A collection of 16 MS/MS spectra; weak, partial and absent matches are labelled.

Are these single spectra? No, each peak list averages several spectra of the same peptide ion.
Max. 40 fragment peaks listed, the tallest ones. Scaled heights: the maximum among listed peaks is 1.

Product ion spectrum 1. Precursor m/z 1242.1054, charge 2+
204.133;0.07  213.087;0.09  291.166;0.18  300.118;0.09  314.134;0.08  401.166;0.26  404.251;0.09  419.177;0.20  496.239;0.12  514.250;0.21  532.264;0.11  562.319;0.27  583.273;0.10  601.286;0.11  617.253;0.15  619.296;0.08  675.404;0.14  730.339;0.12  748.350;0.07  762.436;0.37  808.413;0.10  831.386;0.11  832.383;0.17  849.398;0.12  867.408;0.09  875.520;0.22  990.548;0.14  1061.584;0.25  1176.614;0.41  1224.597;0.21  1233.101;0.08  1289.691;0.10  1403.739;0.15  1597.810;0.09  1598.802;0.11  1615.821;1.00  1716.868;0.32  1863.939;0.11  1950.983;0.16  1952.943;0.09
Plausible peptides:
1. STETLSFTPDN[Deamidated]IN[Deamidated]ADISLGTLSGK, probability 0.99
Formula: C106H171N25O43
Calculated mass: 2482.1963 Da
Backbone bonds with an ion: 15 of 23
Ion assignments:
| m/z | ion |
|---|---|
| 204.133 | y2 |
| 213.087 | int(PD) |
| 291.166 | y3 |
| 300.118 | b3-H2O |
| 314.134 | int(TPD) |
| 401.166 | b4-H2O |
| 404.251 | y4 |
| 419.177 | b4 |
| 514.250 | b5-H2O |
| 532.264 | b5 |
| 562.319 | y6 |
| 601.286 | b6-H2O |
| 619.296 | b6 |
| 675.404 | y7 |
| 748.350 | b7-H2O |
| 762.436 | y8 |
| 849.398 | b8-H2O |
| 867.408 | b8 |
| 875.520 | y9 |
| 990.548 | y10 |
| 1061.584 | y11 |
| 1176.614 | y12 |
| 1233.101 | precursor-H2O 2+ |
| 1289.691 | y13 |
| 1598.802 | y16-H2O |

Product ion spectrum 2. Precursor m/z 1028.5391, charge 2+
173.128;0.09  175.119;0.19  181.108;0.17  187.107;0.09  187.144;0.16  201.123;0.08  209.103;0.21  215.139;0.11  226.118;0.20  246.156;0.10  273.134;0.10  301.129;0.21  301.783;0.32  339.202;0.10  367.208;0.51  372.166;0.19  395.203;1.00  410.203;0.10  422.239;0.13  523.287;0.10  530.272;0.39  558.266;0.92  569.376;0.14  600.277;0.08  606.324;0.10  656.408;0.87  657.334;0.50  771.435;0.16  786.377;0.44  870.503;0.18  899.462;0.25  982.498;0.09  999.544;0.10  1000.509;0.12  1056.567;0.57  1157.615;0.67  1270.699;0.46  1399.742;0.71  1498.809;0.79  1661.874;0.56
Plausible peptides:
1. SVAHYVELTGEVDSPLLAR, probability 0.99
Formula: C91H146N24O30
Calculated mass: 2055.0637 Da
Backbone bonds with an ion: 14 of 18
Ion assignments:
| m/z | ion |
|---|---|
| 175.119 | y1 |
| 181.108 | int(AH-CO) |
| 187.107 | b2 |
| 187.144 | int(LT-CO) |
| 209.103 | int(AH) |
| 215.139 | int(LT) |
| 246.156 | y2 |
| 273.134 | int(HY-CO) |
| 301.129 | int(HY) |
| 367.208 | a4 |
| 372.166 | int(AHY) |
| 395.203 | b4 |
| 530.272 | a5 |
| 558.266 | b5 |
| 569.376 | y5 |
| 656.408 | y6 |
| 657.334 | b6 |
| 771.435 | y7 |
| 786.377 | b7 |
| 870.503 | y8 |
| 899.462 | b8 |
| 982.498 | b9-H2O |
| 999.544 | y9 |
| 1000.509 | b9 |
| 1056.567 | y10 |
| 1157.615 | y11 |
| 1270.699 | y12 |
| 1399.742 | y13 |
| 1498.809 | y14 |
| 1661.874 | y15 |

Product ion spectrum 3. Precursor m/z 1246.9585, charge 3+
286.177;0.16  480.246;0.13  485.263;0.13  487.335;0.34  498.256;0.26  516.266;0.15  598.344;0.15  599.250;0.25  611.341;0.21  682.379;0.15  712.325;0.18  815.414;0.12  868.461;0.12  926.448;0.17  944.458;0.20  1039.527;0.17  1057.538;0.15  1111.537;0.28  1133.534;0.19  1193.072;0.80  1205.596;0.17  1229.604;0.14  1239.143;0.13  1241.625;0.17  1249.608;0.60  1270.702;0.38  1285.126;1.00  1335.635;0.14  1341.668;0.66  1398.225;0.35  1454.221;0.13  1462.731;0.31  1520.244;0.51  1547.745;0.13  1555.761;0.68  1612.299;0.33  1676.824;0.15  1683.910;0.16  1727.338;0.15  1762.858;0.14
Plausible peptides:
1. TLATELADELLAIYNANYQSEYRVEHEDIAKR, probability 0.90
Formula: C164H256N44O56
Calculated mass: 3737.8537 Da
Backbone bonds with an ion: 15 of 31
Ion assignments:
| m/z | ion |
|---|---|
| 286.177 | b3 |
| 487.335 | y4 |
| 498.256 | b5-H2O |
| 516.266 | b5 |
| 611.341 | b6-H2O |
| 682.379 | b7-H2O |
| 815.414 | b8 |
| 868.461 | y7 |
| 926.448 | b9-H2O |
| 944.458 | b9 |
| 1039.527 | b10-H2O |
| 1057.538 | b10 |
| 1111.537 | y18 2+ |
| 1193.072 | y19 2+ |
| 1249.608 | y20 2+ |
| 1285.126 | y21 2+ |
| 1341.668 | y22 2+ |
| 1454.221 | y24-NH3 2+ |
| 1462.731 | y24 2+ |
| 1520.244 | y25 2+ |
| 1555.761 | y26 2+ |
| 1612.299 | y27 2+ |
| 1676.824 | y28 2+ |
| 1727.338 | y29 2+ |
| 1762.858 | y30 2+ |

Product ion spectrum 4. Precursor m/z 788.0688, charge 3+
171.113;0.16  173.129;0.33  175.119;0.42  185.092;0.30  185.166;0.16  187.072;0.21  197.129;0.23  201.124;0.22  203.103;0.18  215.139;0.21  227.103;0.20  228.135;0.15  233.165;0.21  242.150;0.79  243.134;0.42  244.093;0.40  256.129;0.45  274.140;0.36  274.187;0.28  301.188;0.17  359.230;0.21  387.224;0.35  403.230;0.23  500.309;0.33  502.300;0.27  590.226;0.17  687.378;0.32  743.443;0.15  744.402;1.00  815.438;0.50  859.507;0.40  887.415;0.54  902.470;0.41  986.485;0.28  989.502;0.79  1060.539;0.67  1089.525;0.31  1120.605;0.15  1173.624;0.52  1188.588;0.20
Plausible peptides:
1. TTALLTDMN[Deamidated]QVLASSAGNAVEVR, probability 0.99
Formula: C98H168N28O37S
Calculated mass: 2361.1846 Da
Backbone bonds with an ion: 15 of 22
Ion assignments:
| m/z | ion |
|---|---|
| 171.113 | int(AV) |
| 175.119 | y1 |
| 185.092 | b2-H2O |
| 197.129 | int(LT-H2O) |
| 203.103 | b2 |
| 215.139 | int(LT) |
| 228.135 | int(QV) |
| 244.093 | int(N[Deamidated]Q) |
| 256.129 | b3-H2O |
| 274.140 | b3 |
| 274.187 | y2 |
| 359.230 | a4 |
| 387.224 | b4 |
| 403.230 | y3 |
| 500.309 | b5 |
| 502.300 | y4 |
| 687.378 | y6 |
| 744.402 | y7 |
| 815.438 | y8 |
| 902.470 | y9 |
| 989.502 | y10 |
| 1060.539 | y11 |
| 1173.624 | y12 |

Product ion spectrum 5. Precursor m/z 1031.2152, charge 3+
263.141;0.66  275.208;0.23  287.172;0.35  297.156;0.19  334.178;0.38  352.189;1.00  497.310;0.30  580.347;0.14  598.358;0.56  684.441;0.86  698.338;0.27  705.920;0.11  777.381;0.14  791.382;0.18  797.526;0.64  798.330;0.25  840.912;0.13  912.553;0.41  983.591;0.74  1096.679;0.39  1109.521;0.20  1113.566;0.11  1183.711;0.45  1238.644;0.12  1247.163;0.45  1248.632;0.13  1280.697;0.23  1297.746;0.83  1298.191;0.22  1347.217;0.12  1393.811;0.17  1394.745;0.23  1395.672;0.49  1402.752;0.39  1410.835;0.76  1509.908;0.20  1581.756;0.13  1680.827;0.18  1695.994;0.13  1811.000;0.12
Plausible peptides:
1. TGKPITPEAEN[Deamidated]AADWVLNSLADLPQAIKK, probability 0.60
2. TGKPITPEAENAADWVLN[Deamidated]SLADLPQAIKK, probability 0.35
Ion assignments (best match):
| m/z | ion |
|---|---|
| 275.208 | y2 |
| 287.172 | b3 |
| 297.156 | int(PQA) |
| 497.310 | b5 |
| 580.347 | b6-H2O |
| 598.358 | b6 |
| 684.441 | y6 |
| 705.920 | y13 2+ |
| 797.526 | y7 |
| 912.553 | y8 |
| 983.591 | y9 |
| 1096.679 | y10 |
| 1183.711 | y11 |
| 1238.644 | y23-H2O 2+ |
| 1297.746 | y12 |
| 1393.811 | y13-NH3 |
| 1410.835 | y13 |
| 1509.908 | y14 |
| 1695.994 | y15 |
| 1811.000 | y16 |

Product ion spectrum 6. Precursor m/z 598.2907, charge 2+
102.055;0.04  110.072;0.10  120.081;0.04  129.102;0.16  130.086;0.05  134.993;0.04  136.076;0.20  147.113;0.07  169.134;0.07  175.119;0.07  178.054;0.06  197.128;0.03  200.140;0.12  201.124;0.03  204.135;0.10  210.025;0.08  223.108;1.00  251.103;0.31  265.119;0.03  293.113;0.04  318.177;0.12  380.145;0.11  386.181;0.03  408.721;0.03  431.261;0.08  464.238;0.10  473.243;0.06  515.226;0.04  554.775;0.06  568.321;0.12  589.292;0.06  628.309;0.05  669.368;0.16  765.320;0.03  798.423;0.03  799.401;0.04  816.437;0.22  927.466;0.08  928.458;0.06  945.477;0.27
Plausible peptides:
1. SYEFTHINGK, probability 0.99
Formula: C54H78N14O17
Calculated mass: 1194.5669 Da
Backbone bonds with an ion: 9 of 9
Ion assignments:
| m/z | ion |
|---|---|
| 102.055 | immonium E |
| 110.072 | immonium H |
| 120.081 | immonium F |
| 129.102 | y1-H2O |
| 130.086 | y1-NH3 |
| 136.076 | immonium Y |
| 147.113 | y1 |
| 204.135 | y2 |
| 223.108 | a2 |
| 251.103 | b2 |
| 265.119 | int(YE-CO) |
| 293.113 | int(YE) |
| 318.177 | y3 |
| 380.145 | b3 |
| 386.181 | int(FTH) |
| 408.721 | y7 2+ |
| 431.261 | y4 |
| 464.238 | y8-H2O 2+ |
| 473.243 | y8 2+ |
| 515.226 | int(EFTH) |
| 554.775 | y9 2+ |
| 568.321 | y5 |
| 589.292 | precursor-H2O 2+ |
| 669.368 | y6 |
| 765.320 | b6 |
| 798.423 | y7-H2O |
| 816.437 | y7 |
| 927.466 | y8-H2O |
| 928.458 | y8-NH3 |
| 945.477 | y8 |

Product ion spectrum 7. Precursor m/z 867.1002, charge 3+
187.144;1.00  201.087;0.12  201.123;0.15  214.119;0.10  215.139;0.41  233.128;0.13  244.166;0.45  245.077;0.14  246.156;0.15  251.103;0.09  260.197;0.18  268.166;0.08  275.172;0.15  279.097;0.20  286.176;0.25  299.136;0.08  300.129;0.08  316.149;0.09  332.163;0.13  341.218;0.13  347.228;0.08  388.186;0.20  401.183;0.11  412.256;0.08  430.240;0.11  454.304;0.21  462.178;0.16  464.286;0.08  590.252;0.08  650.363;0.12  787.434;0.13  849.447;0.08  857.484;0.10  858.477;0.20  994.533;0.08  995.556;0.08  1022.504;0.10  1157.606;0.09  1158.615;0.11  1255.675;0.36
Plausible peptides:
1. TIAAAEGPYGEEGM[Oxidation]IVQQFHPLPK, probability 0.60
Ion assignments:
| m/z | ion |
|---|---|
| 187.144 | a2 |
| 214.119 | int(AAA) |
| 215.139 | b2 |
| 244.166 | y2 |
| 268.166 | b3-H2O |
| 286.176 | b3 |
| 341.218 | int(IVQ) |
| 454.304 | y4 |
| 849.447 | y7-NH3 |
| 994.533 | y8 |

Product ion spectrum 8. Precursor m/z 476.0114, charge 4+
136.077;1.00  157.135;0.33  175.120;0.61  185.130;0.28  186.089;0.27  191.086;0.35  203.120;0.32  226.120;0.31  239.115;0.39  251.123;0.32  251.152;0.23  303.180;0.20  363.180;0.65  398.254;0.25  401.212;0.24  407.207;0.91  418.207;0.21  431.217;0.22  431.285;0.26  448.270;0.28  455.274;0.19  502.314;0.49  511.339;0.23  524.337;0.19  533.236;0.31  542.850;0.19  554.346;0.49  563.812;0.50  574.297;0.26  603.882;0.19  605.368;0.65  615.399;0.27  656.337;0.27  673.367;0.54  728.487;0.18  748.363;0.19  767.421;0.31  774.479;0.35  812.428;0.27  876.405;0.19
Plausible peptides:
1. THFTSGGELDKLLAAGRK, probability 0.90
Formula: C83H137N25O26
Calculated mass: 1900.0167 Da
Backbone bonds with an ion: 5 of 17
Ion assignments:
| m/z | ion |
|---|---|
| 239.115 | b2 |
| 502.314 | y5 |
| 542.850 | y10 2+ |
| 615.399 | y6 |
| 728.487 | y7 |

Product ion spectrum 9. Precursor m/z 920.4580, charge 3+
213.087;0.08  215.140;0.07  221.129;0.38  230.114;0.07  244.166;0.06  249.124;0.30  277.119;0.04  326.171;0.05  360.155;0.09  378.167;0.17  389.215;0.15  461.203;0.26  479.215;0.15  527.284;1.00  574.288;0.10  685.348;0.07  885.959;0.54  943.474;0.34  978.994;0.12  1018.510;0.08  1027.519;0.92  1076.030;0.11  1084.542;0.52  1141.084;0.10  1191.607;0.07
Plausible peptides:
1. TFETINPAN[Deamidated]GNVLATVQAAGREDVDR, probability 0.90
Formula: C116H187N35O43
Calculated mass: 2758.3522 Da
Backbone bonds with an ion: 9 of 25
Ion assignments:
| m/z | ion |
|---|---|
| 215.140 | int(TI) |
| 221.129 | a2 |
| 249.124 | b2 |
| 277.119 | int(FE) |
| 360.155 | b3-H2O |
| 378.167 | b3 |
| 389.215 | y3 |
| 461.203 | b4-H2O |
| 479.215 | b4 |
| 574.288 | b5-H2O |
| 685.348 | y13-H2O 2+ |
| 885.959 | y17 2+ |
| 943.474 | y18 2+ |
| 978.994 | y19 2+ |
| 1018.510 | y20-H2O 2+ |
| 1027.519 | y20 2+ |
| 1076.030 | y21-NH3 2+ |
| 1084.542 | y21 2+ |
| 1141.084 | y22 2+ |
| 1191.607 | y23 2+ |

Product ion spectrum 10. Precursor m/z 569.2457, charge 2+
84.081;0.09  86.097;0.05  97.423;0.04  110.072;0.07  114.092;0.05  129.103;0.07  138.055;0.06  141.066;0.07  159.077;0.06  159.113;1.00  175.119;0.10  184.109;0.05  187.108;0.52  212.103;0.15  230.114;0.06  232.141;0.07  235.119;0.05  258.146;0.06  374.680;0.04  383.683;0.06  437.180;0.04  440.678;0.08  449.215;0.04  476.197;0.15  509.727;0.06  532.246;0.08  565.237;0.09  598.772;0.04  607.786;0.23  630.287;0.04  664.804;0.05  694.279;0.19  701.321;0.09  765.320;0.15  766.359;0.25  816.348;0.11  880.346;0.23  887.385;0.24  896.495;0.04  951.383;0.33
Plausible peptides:
1. SVAN[Deamidated]AEQM[Oxidation]DR, probability 0.99
Formula: C43H72N14O20S
Calculated mass: 1136.4768 Da
Backbone bonds with an ion: 7 of 9
Ion assignments:
| m/z | ion |
|---|---|
| 159.113 | a2 |
| 175.119 | y1 |
| 187.108 | b2 |
| 258.146 | b3 |
| 437.180 | y3 |
| 440.678 | y7 2+ |
| 476.197 | y8 2+ |
| 565.237 | y4 |
| 630.287 | y5-CH4SO |
| 694.279 | y5 |
| 701.321 | y6-CH4SO |
| 765.320 | y6 |
| 816.348 | y7-CH4SO |
| 880.346 | y7 |
| 887.385 | y8-CH4SO |
| 951.383 | y8 |

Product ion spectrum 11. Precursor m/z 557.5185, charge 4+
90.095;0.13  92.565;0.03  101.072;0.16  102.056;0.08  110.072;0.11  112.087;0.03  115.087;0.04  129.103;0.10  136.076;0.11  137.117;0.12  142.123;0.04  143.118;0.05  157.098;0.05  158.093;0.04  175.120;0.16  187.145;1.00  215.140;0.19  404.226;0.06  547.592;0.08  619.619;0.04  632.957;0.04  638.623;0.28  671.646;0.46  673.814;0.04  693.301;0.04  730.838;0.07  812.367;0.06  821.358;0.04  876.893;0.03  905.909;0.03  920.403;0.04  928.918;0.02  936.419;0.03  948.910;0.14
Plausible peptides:
1. TLVGSEYNTRREQC[Carbamidomethyl]ETGAR, probability 0.90
Formula: C89H147N31O34S
Calculated mass: 2226.0447 Da
Backbone bonds with an ion: 8 of 18
Ion assignments:
| m/z | ion |
|---|---|
| 101.072 | immonium Q |
| 102.056 | immonium E |
| 112.087 | immonium R-NH3 |
| 129.103 | int(VG-CO) |
| 136.076 | immonium Y |
| 157.098 | int(VG) |
| 158.093 | y1-NH3 |
| 175.120 | y1 |
| 187.145 | a2 |
| 215.140 | b2 |
| 404.226 | y4 |
| 547.592 | y13 3+ |
| 619.619 | y15 3+ |
| 638.623 | y16 3+ |
| 671.646 | y17 3+ |
| 673.814 | y11-NH3 2+ |
| 693.301 | y6 |
| 730.838 | y12-NH3 2+ |
| 812.367 | y13-NH3 2+ |
| 821.358 | y7 |
| 876.893 | y14-NH3 2+ |
| 920.403 | y15-NH3 2+ |
| 928.918 | y15 2+ |
| 948.910 | y16-NH3 2+ |

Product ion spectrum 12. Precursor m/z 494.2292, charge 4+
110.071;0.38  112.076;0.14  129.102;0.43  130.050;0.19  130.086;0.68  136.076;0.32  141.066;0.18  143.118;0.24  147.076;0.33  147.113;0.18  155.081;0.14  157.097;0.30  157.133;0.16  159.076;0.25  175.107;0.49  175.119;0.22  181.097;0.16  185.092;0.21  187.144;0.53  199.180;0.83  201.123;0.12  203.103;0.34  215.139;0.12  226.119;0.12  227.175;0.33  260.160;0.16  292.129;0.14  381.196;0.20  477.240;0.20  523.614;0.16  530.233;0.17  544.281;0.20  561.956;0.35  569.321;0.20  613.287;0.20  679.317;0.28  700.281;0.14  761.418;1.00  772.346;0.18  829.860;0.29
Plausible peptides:
1. TTLN[Deamidated]GEGLQHEDGHSHIQ, probability 0.90
Formula: C81H124N26O32
Calculated mass: 1972.8875 Da
Backbone bonds with an ion: 7 of 17
Ion assignments:
| m/z | ion |
|---|---|
| 110.071 | immonium H |
| 130.050 | y1-NH3 |
| 147.076 | y1 |
| 175.107 | a2 |
| 185.092 | b2-H2O |
| 203.103 | b2 |
| 260.160 | y2 |
| 530.233 | y9 2+ |
| 679.317 | y12 2+ |
| 772.346 | y14 2+ |
| 829.860 | y15 2+ |

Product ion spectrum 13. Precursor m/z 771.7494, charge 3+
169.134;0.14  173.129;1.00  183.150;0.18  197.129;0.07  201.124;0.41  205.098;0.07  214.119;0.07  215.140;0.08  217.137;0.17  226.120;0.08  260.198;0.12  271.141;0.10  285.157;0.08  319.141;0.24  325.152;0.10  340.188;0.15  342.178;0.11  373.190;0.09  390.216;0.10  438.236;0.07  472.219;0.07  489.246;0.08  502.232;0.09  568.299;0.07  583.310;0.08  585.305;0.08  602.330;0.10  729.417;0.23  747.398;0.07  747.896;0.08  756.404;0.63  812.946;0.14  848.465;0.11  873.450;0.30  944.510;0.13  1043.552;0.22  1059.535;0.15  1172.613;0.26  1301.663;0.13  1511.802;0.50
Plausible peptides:
1. TVFGNVALPLELDNTPKDEIK, probability 0.99
Formula: C104H169N25O34
Calculated mass: 2312.2264 Da
Backbone bonds with an ion: 10 of 20
Ion assignments:
| m/z | ion |
|---|---|
| 173.129 | a2 |
| 201.124 | b2 |
| 205.098 | int(FG) |
| 214.119 | int(NV) |
| 260.198 | y2 |
| 271.141 | int(GNV) |
| 285.157 | int(NVA) |
| 319.141 | int(FGN) |
| 340.188 | int(PLE) |
| 342.178 | int(GNVA) |
| 502.232 | b5-NH3 |
| 568.299 | int(PLELD) |
| 583.310 | int(PKDEI) |
| 729.417 | y6 |
| 747.398 | y13-H2O 2+ |
| 747.896 | y13-NH3 2+ |
| 756.404 | y13 2+ |
| 812.946 | y14 2+ |
| 848.465 | y15 2+ |
| 944.510 | y8 |
| 1059.535 | y9 |
| 1172.613 | y10 |
| 1301.663 | y11 |
| 1511.802 | y13 |

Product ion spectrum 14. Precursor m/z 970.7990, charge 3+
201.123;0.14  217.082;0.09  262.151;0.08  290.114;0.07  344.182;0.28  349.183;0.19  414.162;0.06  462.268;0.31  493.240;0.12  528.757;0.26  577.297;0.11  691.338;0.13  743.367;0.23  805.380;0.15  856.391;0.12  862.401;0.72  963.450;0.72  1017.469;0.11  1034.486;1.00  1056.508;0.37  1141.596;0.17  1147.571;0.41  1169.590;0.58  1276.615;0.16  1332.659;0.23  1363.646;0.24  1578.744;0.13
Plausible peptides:
1. TVGDVRN[Deamidated]GANAIYSGASEIATGNNDLSSR, probability 0.95
Formula: C118H192N38O48
Calculated mass: 2909.3751 Da
Backbone bonds with an ion: 18 of 28
Ion assignments:
| m/z | ion |
|---|---|
| 201.123 | b2 |
| 217.082 | int(SE) |
| 262.151 | y2 |
| 349.183 | y3 |
| 462.268 | y4 |
| 493.240 | b10 2+ |
| 528.757 | b11 2+ |
| 577.297 | y5 |
| 691.338 | y6 |
| 743.367 | b7 |
| 805.380 | y7 |
| 862.401 | y8 |
| 963.450 | y9 |
| 1017.469 | y10-NH3 |
| 1034.486 | y10 |
| 1056.508 | b11 |
| 1141.596 | a12 |
| 1147.571 | y11 |
| 1169.590 | b12 |
| 1276.615 | y12 |
| 1332.659 | b13 |
| 1363.646 | y13 |
| 1578.744 | y16 |

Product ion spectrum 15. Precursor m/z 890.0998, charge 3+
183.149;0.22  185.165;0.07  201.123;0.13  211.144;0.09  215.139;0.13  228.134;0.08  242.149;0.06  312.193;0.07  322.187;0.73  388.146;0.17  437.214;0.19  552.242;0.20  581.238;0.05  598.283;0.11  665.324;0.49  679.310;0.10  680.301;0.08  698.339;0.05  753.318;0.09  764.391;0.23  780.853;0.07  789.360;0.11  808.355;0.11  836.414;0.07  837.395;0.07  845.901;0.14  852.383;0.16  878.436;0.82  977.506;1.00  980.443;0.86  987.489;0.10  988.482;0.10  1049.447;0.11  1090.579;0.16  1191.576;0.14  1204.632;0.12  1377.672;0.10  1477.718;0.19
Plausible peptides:
1. TAEGGAEHVQPITGDN[Deamidated]IVNVLDDFR, probability 0.99
Formula: C114H178N32O42
Calculated mass: 2667.2776 Da
Backbone bonds with an ion: 12 of 24
Ion assignments:
| m/z | ion |
|---|---|
| 183.149 | int(PI-CO) |
| 211.144 | int(PI) |
| 215.139 | int(IT) |
| 228.134 | int(VQ) |
| 312.193 | int(PIT) |
| 322.187 | y2 |
| 437.214 | y3 |
| 552.242 | y4 |
| 665.324 | y5 |
| 753.318 | b8 |
| 764.391 | y6 |
| 780.853 | b16-H2O 2+ |
| 836.414 | y15-NH3 2+ |
| 837.395 | b17-H2O 2+ |
| 852.383 | b9 |
| 878.436 | y7 |
| 977.506 | y8 |
| 980.443 | b10 |
| 1090.579 | y9 |
| 1377.672 | y12 |

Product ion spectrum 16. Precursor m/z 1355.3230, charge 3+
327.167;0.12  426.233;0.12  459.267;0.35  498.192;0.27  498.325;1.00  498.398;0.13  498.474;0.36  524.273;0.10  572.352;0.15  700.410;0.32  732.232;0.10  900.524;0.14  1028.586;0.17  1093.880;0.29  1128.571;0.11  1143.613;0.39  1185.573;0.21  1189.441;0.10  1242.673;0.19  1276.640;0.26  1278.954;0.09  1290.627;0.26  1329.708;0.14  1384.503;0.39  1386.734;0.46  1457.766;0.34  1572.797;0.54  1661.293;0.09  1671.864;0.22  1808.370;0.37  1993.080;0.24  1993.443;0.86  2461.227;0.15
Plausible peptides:
1. TT[Phospho]PTTVNGGTVHFKGEVVNAAC[Carbamidomethyl]AVDAGSVDQTVQLGQVR, probability 0.35
2. T[Phospho]TPTTVNGGTVHFKGEVVNAAC[Carbamidomethyl]AVDAGSVDQTVQLGQVR, probability 0.20
3. TTPTT[Phospho]VNGGTVHFKGEVVNAAC[Carbamidomethyl]AVDAGSVDQTVQLGQVR, probability 0.15
4. TTPTTVNGGT[Phospho]VHFKGEVVNAAC[Carbamidomethyl]AVDAGSVDQTVQLGQVR, probability 0.10
Ion assignments (best match):
| m/z | ion |
|---|---|
| 459.267 | y4 |
| 572.352 | y5 |
| 700.410 | y6 |
| 900.524 | y8 |
| 1028.586 | y9 |
| 1143.613 | y10 |
| 1242.673 | y11 |
| 1290.627 | b26-H3PO4 2+ |
| 1329.708 | y12 |
| 1386.734 | y13 |
| 1457.766 | y14 |
| 1572.797 | y15 |
| 1671.864 | y16 |

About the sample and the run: This sample is of Escherichia coli origin. Dissociation method: HCD.